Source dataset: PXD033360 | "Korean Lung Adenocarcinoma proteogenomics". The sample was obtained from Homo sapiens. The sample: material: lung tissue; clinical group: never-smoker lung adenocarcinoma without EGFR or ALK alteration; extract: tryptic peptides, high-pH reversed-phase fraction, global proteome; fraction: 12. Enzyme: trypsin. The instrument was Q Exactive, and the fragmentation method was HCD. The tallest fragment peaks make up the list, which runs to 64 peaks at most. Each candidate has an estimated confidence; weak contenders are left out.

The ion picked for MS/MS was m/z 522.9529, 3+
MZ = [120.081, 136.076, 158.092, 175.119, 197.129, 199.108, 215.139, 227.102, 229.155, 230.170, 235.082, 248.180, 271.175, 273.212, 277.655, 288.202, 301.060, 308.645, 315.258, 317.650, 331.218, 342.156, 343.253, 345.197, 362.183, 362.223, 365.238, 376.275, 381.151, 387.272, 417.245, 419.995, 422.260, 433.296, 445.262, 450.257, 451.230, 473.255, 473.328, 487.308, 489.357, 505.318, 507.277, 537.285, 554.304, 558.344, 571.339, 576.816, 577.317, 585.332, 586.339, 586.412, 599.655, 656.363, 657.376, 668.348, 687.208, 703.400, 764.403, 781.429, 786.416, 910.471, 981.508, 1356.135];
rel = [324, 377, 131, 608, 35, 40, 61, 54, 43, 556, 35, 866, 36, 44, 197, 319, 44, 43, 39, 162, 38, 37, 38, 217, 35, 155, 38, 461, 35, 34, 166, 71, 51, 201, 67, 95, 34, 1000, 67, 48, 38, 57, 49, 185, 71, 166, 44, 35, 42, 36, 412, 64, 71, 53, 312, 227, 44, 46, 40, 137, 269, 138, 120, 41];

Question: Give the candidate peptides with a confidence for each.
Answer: [TMT6plex]-DQIAELNHELR
Assignment confidence: high
Runners-up: n/a

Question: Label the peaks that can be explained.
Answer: y1 (175.119), y2 (288.202), y3 (417.245), y4 (554.304), y4^2 (277.655), y5 (668.348), y6 (781.429), y7 (910.471), y8 (981.508), b1 (345.197), b2 (473.255), b3 (586.339), b4 (657.376), b5 (786.416), y1-17 (158.092), y2-17 (271.175), y6-17 (764.403), a2 (445.262), a3 (558.344), int NHE (381.151), whole tag (230.170)